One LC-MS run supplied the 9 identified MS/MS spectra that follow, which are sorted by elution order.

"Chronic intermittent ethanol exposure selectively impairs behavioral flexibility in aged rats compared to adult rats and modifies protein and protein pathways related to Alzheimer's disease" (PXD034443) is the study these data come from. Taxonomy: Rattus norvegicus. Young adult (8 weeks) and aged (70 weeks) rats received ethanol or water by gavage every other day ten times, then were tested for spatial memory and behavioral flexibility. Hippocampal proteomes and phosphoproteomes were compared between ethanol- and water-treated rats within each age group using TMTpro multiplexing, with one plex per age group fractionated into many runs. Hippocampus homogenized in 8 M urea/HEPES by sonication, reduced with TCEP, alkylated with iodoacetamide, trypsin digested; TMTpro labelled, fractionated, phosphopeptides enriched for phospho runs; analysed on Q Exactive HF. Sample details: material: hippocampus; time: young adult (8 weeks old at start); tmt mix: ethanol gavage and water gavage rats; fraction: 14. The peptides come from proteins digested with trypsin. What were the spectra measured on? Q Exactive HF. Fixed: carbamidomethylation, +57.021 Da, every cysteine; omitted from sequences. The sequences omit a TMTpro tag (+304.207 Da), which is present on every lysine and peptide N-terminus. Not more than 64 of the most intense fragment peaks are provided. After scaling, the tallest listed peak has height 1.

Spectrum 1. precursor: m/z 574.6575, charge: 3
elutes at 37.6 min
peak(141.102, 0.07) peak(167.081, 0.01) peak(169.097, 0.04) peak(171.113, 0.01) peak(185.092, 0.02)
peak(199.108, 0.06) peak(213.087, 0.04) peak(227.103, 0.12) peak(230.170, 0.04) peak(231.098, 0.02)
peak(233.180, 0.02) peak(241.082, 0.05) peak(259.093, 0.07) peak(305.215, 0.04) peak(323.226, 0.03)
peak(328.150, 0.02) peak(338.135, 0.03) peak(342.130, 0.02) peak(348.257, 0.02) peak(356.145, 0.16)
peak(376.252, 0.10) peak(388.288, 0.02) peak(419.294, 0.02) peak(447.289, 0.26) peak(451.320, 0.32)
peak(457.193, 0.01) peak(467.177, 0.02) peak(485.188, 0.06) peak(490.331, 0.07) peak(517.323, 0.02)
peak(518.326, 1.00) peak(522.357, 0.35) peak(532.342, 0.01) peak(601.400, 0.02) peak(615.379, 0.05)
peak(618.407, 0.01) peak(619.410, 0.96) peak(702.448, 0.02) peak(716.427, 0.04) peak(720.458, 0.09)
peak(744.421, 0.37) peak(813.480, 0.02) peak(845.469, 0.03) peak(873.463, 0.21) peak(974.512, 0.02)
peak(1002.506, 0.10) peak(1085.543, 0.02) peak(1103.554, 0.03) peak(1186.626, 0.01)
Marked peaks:
internal-AP-CO: 141.102
internal-AP: 169.097
internal-TP-CO: 171.113
internal-TP: 199.108
internal-ET-H2O: 213.087
internal-PE: 227.103
internal-ET: 231.098
internal-EE-H2O: 241.082
internal-EE: 259.093
whole tag: 305.215
internal-ETP: 328.150
internal-PEE-H2O: 338.135
a1: 348.257
internal-PEE: 356.145
b1: 376.252
a2: 419.294
b2: 447.289
y1: 451.320
internal-EETP: 457.193
internal-PEEE: 485.188
a3: 490.331
b3: 518.326
y2: 522.357
y3-H2O: 601.400
b4: 615.379
y3: 619.410
y4-H2O: 702.448
a5: 716.427
y4: 720.458
b5: 744.421
a6: 845.469
b6: 873.463
a7: 974.512
b7: 1002.506
b8-H2O: 1085.543
b8: 1103.554
y8-H2O: 1186.626
Best hit: AAAPEEETPAK - secure
Matched intensity: 95%; Bonds covered: 10 of 10; Order not shown by the fragments: none

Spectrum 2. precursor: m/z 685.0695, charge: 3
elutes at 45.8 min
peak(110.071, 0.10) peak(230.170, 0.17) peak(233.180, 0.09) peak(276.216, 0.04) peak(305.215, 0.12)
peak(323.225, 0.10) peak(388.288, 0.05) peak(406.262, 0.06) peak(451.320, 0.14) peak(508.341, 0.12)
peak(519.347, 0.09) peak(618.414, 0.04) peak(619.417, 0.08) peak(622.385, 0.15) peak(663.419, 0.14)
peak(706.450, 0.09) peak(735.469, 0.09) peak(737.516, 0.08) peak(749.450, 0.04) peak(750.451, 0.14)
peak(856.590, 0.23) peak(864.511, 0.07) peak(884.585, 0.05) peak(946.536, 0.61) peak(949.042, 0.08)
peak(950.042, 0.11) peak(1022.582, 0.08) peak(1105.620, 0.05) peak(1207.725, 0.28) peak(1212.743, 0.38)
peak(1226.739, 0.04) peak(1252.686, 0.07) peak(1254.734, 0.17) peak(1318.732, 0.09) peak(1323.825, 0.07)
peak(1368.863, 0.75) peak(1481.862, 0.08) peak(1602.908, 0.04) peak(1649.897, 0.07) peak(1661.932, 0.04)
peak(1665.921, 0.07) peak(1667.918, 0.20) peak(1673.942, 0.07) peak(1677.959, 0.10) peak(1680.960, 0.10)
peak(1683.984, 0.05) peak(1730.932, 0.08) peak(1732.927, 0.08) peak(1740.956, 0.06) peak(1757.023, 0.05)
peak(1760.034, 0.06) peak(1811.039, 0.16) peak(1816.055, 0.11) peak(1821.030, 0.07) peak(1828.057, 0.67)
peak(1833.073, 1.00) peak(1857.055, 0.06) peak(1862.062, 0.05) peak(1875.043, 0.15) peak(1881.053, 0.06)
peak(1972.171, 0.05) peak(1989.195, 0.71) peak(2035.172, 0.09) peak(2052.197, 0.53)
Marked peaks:
whole tag: 305.215
y1: 451.320
y2: 508.341
y3: 622.385
y4: 735.469
b1: 737.516
a2: 856.590
y5: 864.511
b2: 884.585
y7: 1022.582
y8-CH4SO: 1105.620
y9-CH4SO: 1252.686
b6-CH4SO: 1254.734
b6: 1318.732
b8-CH4SO: 1481.862
Best hit: KFM[Oxidation]GTELNGK - probable
Matched intensity: 16%; Bonds covered: 8 of 9; Order not shown by the fragments: G4-T5

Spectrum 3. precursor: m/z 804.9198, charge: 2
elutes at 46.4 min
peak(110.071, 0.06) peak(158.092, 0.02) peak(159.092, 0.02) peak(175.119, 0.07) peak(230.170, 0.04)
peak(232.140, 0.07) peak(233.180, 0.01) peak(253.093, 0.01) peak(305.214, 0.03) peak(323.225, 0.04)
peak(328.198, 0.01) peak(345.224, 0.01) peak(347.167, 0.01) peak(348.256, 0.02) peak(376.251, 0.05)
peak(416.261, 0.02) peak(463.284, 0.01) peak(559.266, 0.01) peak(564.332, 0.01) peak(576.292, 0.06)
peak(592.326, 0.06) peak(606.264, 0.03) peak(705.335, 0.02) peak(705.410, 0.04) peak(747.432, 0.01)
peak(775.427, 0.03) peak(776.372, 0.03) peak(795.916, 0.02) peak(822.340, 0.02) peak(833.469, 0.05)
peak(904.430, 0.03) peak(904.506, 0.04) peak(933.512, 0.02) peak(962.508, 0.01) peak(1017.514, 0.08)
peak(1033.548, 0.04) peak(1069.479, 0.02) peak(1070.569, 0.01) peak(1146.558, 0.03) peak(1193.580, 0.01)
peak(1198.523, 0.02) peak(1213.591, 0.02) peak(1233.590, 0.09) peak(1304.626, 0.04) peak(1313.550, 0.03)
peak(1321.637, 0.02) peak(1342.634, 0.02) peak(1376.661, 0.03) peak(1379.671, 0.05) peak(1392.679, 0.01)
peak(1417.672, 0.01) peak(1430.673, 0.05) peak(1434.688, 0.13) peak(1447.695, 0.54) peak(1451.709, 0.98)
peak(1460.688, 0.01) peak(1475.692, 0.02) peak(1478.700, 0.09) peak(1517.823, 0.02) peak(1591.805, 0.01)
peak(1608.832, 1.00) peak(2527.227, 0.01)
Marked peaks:
y1-NH3: 158.092
y1: 175.119
whole tag: 305.214
y3-NH3: 328.198
y3: 345.224
a1: 348.256
b1: 376.251
y4: 416.261
b2: 463.284
y5-NH3: 559.266
a3: 564.332
y5: 576.292
b3: 592.326
y6: 705.335
b4: 705.410
y7: 776.372
precursor-H2O++: 795.916
b5: 833.469
y8: 904.430
b6: 904.506
y9: 1017.514
b7: 1033.548
y10: 1146.558
b8: 1193.580
y11: 1233.590
b10: 1321.637
precursor: 1608.832
Best hit: ASELQAECAGLR - secure
Matched intensity: 43%; Bonds covered: 11 of 11; Order not shown by the fragments: none

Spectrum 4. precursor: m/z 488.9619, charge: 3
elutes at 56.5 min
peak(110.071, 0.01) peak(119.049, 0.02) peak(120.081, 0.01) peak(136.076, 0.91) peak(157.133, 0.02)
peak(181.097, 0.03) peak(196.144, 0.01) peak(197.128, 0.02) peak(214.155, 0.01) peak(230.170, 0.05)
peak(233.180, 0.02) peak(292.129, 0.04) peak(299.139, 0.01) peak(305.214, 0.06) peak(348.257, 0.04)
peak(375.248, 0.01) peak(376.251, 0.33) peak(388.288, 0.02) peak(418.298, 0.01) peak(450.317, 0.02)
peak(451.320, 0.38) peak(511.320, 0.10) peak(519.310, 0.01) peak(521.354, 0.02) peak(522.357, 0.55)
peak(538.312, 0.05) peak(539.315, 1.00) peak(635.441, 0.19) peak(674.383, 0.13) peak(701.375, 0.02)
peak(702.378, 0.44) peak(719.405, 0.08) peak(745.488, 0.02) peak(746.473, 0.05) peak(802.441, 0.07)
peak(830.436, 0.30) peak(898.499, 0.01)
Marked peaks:
Imm-Y: 136.076
internal-YQ: 292.129
whole tag: 305.214
a1: 348.257
b1: 376.251
y1: 451.320
a2: 511.320
y2: 522.357
b2: 539.315
y3: 635.441
a3: 674.383
b3: 702.378
y4-H2O: 745.488
y4-NH3: 746.473
a4: 802.441
b4: 830.436
Best hit: AYYQLAK - secure
Matched intensity: 91%; Bonds covered: 6 of 6; Order not shown by the fragments: none

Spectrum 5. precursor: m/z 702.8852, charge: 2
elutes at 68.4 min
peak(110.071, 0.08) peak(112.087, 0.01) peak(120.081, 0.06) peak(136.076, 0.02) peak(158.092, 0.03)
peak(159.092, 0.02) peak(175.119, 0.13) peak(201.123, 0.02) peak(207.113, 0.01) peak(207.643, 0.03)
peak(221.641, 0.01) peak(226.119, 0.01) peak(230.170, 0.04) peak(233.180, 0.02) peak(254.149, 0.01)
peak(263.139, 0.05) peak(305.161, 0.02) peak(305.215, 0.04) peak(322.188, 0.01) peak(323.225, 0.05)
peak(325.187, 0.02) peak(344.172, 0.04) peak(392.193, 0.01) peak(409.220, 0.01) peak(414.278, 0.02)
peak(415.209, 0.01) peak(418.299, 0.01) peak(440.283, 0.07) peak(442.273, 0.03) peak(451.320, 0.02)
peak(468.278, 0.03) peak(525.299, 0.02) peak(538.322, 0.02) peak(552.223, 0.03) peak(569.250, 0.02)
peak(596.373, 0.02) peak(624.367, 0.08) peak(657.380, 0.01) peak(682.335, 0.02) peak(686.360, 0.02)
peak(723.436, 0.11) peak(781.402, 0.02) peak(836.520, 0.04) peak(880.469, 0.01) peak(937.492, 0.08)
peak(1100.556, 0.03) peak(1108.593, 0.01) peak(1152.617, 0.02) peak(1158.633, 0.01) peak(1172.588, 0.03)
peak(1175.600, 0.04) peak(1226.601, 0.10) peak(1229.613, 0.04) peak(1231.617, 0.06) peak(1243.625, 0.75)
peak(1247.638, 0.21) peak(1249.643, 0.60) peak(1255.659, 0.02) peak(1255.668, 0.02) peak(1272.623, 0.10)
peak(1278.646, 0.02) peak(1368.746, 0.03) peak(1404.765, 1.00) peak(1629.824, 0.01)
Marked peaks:
Imm-R-NH3: 112.087
Imm-F: 120.081
Imm-Y: 136.076
y1-NH3: 158.092
y1: 175.119
y2-NH3: 305.161
whole tag: 305.215
y2: 322.188
y3-NH3: 392.193
y3: 409.220
a1: 440.283
b1: 468.278
b2: 525.299
y4-NH3: 552.223
y4: 569.250
a3: 596.373
b3: 624.367
y5: 682.335
b4: 723.436
y6: 781.402
b5: 836.520
y7: 880.469
y8: 937.492
precursor: 1404.765
Best hit: YGVVICSFR - secure
Matched intensity: 42%; Bonds covered: 8 of 8; Order not shown by the fragments: none

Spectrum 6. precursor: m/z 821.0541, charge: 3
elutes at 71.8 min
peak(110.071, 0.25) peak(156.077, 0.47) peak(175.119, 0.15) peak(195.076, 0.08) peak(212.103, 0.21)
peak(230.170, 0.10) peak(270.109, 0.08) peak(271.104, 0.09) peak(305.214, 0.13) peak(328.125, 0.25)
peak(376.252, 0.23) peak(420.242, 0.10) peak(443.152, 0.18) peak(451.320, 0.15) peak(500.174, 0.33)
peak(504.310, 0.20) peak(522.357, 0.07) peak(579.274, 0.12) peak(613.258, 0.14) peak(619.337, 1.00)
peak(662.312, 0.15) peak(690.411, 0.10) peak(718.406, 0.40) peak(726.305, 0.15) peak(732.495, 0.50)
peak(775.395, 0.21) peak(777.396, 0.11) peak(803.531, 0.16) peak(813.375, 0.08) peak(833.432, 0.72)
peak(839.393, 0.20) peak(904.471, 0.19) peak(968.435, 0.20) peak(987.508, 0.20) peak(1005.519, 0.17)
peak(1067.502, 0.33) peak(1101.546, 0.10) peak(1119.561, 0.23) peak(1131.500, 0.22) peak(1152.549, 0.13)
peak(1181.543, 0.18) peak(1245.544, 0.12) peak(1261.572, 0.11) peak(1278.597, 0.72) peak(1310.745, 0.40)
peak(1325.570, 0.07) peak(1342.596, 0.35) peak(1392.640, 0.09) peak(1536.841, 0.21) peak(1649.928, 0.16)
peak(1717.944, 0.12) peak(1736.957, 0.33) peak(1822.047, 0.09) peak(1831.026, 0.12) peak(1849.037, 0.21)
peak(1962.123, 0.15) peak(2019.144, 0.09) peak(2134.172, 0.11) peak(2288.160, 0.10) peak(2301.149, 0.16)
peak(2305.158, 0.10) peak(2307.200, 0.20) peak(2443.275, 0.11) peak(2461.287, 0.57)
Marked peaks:
y1: 175.119
whole tag: 305.214
b1: 376.252
b2: 504.310
y4: 579.274
b3: 619.337
y5-CH4SO: 662.312
a4: 690.411
b4: 718.406
y5: 726.305
y6-CH4SO: 775.395
b5: 833.432
y6: 839.393
b6: 904.471
y7: 968.435
b7-H2O: 987.508
b7: 1005.519
y8-CH4SO: 1067.502
b8-H2O: 1101.546
b8: 1119.561
y8: 1131.500
y9-CH4SO: 1181.543
y9: 1245.544
y10-CH4SO: 1278.597
y10-NH3: 1325.570
y10: 1342.596
y11-CH4SO: 1392.640
Best hit: AQDVDATNPNYEIM[Oxidation]CMIR - probable
Matched intensity: 50%; Bonds covered: 15 of 17; Order not shown by the fragments: C15-I17

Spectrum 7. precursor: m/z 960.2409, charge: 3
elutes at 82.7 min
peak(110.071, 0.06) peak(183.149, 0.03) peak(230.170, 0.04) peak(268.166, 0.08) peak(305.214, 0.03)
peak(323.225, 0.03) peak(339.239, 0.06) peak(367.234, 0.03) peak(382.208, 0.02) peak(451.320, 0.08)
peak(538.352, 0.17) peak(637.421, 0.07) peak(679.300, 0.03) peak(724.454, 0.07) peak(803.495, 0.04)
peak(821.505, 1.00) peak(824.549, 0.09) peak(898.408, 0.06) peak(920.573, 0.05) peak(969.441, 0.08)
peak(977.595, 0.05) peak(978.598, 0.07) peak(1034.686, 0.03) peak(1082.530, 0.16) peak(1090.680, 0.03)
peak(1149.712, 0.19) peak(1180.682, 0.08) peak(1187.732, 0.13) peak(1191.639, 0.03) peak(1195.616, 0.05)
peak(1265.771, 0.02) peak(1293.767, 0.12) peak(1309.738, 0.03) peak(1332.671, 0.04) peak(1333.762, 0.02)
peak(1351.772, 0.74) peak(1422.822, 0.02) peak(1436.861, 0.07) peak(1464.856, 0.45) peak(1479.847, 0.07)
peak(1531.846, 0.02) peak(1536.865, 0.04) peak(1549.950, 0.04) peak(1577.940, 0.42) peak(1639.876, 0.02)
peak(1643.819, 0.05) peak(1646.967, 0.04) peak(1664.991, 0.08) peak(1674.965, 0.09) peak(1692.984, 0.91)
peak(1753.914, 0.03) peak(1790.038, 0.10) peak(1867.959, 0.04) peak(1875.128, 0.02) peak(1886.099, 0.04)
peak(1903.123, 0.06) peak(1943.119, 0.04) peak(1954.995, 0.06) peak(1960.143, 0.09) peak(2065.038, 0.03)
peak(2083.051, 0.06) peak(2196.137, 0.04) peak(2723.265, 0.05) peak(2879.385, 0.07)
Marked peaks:
internal-PLG: 268.166
whole tag: 305.214
internal-PLGV: 367.234
internal-NPLG: 382.208
y1: 451.320
y2: 538.352
y3: 637.421
y4: 724.454
y5-H2O: 803.495
y5: 821.505
b2: 824.549
y6: 920.573
y7: 977.595
b4: 1034.686
y8: 1090.680
b5: 1149.712
y9: 1187.732
b7-H2O: 1333.762
b7: 1351.772
a8: 1436.861
b8: 1464.856
a9: 1549.950
b9: 1577.940
b10-NH3: 1674.965
Best hit: SKPLDSDILNPLGVPSVSK - secure
Matched intensity: 58%; Bonds covered: 15 of 18; Order not shown by the fragments: S1-K2, P3-L4, S6-D7

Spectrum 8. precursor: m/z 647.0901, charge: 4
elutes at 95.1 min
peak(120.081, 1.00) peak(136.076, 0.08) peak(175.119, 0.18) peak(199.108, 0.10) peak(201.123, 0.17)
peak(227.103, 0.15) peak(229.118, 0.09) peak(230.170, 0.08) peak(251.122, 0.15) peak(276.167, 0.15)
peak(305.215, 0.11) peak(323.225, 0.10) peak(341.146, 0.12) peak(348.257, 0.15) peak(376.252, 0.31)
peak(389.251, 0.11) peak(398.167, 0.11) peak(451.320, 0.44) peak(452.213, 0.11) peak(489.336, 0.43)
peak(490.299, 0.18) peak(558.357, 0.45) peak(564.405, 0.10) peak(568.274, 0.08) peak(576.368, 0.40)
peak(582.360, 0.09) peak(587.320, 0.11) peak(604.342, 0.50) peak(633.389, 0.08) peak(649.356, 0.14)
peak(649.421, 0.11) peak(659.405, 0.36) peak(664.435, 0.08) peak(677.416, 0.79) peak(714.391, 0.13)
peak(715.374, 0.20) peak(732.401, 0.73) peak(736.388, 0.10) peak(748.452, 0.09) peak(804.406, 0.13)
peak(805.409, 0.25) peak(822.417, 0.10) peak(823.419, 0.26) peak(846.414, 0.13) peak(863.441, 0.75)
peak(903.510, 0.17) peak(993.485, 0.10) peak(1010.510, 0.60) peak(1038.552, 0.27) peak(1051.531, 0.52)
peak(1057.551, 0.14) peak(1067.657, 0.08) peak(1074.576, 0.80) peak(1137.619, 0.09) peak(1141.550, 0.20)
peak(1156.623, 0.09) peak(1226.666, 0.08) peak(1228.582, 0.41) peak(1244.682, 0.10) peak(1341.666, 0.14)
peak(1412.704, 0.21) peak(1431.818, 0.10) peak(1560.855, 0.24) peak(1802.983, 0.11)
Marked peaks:
Imm-F: 120.081
y1: 175.119
internal-TP: 199.108
internal-LS: 201.123
internal-PE: 227.103
y2: 276.167
whole tag: 305.215
internal-PEN: 341.146
a1: 348.257
b1: 376.252
y3: 389.251
internal-PENG: 398.167
b2: 489.336
y4: 490.299
b3-H2O: 558.357
internal-PENGVA: 568.274
b3: 576.368
y5-NH3: 587.320
y5: 604.342
a4: 649.421
b4-H2O: 659.405
b4: 677.416
y6-H2O: 714.391
y6-NH3: 715.374
y6: 732.401
y7-NH3: 846.414
y7: 863.441
b6: 903.510
y8-NH3: 993.485
y8: 1010.510
b8-NH3: 1057.551
b8: 1074.576
y9: 1141.550
b9-NH3: 1156.623
b10-H2O: 1226.666
y10: 1228.582
b10: 1244.682
y11: 1341.666
y12: 1412.704
Best hit: ALSTPENGVALSMFMQNTLTR - secure
Matched intensity: 74%; Bonds covered: 18 of 20; Order not shown by the fragments: P5-E6, N7-G8

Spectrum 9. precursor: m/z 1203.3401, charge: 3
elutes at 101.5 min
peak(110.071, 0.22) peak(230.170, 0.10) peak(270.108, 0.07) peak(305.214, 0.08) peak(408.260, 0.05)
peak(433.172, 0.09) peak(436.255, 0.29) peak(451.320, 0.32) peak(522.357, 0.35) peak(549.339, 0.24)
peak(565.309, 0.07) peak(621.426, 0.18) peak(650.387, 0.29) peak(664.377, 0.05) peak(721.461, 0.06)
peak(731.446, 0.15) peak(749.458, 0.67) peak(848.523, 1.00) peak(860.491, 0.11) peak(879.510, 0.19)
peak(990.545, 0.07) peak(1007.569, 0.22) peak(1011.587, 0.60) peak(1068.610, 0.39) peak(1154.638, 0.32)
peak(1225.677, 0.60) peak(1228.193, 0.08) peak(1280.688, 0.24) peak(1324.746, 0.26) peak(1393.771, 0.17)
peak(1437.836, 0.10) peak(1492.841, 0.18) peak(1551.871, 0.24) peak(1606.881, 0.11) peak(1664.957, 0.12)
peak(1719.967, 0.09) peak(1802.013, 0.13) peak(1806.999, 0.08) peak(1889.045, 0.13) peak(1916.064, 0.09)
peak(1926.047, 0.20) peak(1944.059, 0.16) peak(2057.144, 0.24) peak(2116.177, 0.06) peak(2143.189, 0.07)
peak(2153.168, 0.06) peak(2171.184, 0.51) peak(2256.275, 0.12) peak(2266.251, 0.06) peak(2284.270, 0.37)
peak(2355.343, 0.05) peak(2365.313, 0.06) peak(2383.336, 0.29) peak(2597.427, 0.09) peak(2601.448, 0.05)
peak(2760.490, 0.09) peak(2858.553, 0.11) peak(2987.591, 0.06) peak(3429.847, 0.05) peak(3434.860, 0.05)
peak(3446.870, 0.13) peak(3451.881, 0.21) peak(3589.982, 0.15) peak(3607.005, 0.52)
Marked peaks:
Imm-H: 110.071
internal-GPD: 270.108
whole tag: 305.214
a1: 408.260
internal-YGPD: 433.172
b1: 436.255
y1: 451.320
y2: 522.357
b2: 549.339
y3: 621.426
b3: 650.387
a4: 721.461
b4-H2O: 731.446
b4: 749.458
b5: 848.523
y5: 879.510
y6-NH3: 990.545
y6: 1007.569
b6: 1011.587
b7: 1068.610
y7: 1154.638
y8: 1225.677
b9: 1280.688
y9: 1324.746
b10: 1393.771
y10: 1437.836
b11: 1492.841
y11: 1551.871
b12: 1606.881
y12: 1664.957
b13: 1719.967
y13: 1802.013
b14: 1806.999
y14: 1889.045
a15: 1916.064
b15-H2O: 1926.047
b15: 1944.059
b16: 2057.144
y16: 2116.177
a17: 2143.189
b17-H2O: 2153.168
b17: 2171.184
a18: 2256.275
b18-H2O: 2266.251
b18: 2284.270
a19: 2355.343
b19-H2O: 2365.313
b19: 2383.336
y21: 2597.427
b21: 2601.448
y22: 2760.490
b23: 2858.553
b24: 2987.591
Best hit: MITVVYGPDLVNISHLNLVAFQEEVAK - secure
Matched intensity: 88%; Bonds covered: 25 of 26; Order not shown by the fragments: P8-D9